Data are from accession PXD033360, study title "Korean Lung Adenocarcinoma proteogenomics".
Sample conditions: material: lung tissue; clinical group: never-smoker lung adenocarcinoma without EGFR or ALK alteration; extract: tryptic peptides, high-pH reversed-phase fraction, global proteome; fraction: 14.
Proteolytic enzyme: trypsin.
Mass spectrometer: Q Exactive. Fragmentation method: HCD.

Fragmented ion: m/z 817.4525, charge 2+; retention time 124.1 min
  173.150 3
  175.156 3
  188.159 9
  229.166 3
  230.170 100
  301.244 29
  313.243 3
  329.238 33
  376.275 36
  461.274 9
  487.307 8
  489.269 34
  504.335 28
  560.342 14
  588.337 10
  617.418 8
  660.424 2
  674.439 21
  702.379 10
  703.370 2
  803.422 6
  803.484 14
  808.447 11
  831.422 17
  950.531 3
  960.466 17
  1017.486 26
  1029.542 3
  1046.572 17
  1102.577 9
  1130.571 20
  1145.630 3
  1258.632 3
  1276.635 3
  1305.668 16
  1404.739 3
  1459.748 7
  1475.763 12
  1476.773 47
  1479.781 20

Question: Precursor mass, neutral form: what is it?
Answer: It comes to 1632.890 Da, via (m/z − 1.00728) × 2.

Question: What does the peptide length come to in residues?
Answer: A total of 10 residues.

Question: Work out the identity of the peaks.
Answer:
intact tag 230.170
a1 301.244
b1 329.238
y1 376.275
a2 461.274
y2-NH3 487.307
b2 489.269
y2 504.335
a3 560.342
b3 588.337
y3 617.418
y4 674.439
b4 702.379
y5 803.484
precursor-H2O^2+ 808.447
b5 831.422
b6 960.466
b7 1017.486
y7-NH3 1029.542
y7 1046.572
a8 1102.577
b8 1130.571
y8 1145.630
b9 1258.632
y9 1305.668

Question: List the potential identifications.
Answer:
1. (tmt)-VC(cam)VNEEGIQK(tmt) (99%)